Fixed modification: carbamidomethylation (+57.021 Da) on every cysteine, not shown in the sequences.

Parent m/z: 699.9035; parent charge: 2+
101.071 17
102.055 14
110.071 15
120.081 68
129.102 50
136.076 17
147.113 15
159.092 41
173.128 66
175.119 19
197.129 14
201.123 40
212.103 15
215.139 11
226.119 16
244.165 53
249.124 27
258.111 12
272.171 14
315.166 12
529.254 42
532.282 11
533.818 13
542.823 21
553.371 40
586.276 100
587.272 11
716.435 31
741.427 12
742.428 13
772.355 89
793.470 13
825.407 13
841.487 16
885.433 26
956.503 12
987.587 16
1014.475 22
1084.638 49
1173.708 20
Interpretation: SLNPGTIYPVLPK 99%
Cleavages seen: 7 of 12 | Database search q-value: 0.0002 | Source protein: Sodium-dependent multivitamin transporter (Slc5a6, Q5U4D8) | Neutral mass: 1397.792 Da
Annotated peaks:
101.071 17 unknown
102.055 14 unknown
110.071 15 unknown
120.081 68 unknown
129.102 50 y1-H2O+
136.076 17 Imm-Y
147.113 15 y1+
159.092 41 unknown
173.128 66 a2+
175.119 19 unknown
197.129 14 unknown
201.123 40 b2+
212.103 15 unknown
215.139 11 unknown
226.119 16 unknown
244.165 53 y2+
249.124 27 unknown
258.111 12 unknown
272.171 14 unknown
315.166 12 b3+
529.254 42 unknown
532.282 11 unknown
533.818 13 y10-H2O++
542.823 21 y10++
553.371 40 y5+
586.276 100 unknown
587.272 11 unknown
716.435 31 y6+
741.427 12 unknown
742.428 13 unknown
772.355 89 unknown
793.470 13 unknown
825.407 13 unknown
841.487 16 unknown
885.433 26 unknown
956.503 12 unknown
987.587 16 y9+
1014.475 22 unknown
1084.638 49 y10+
1173.708 20 unknown

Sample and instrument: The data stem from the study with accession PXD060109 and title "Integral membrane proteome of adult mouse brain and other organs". Material from Mus musculus was analysed. Sample conditions: genotype: wild type; material: kidney; extract: integral membrane fraction (carbonate-extracted); time: adult. Digested with trypsin.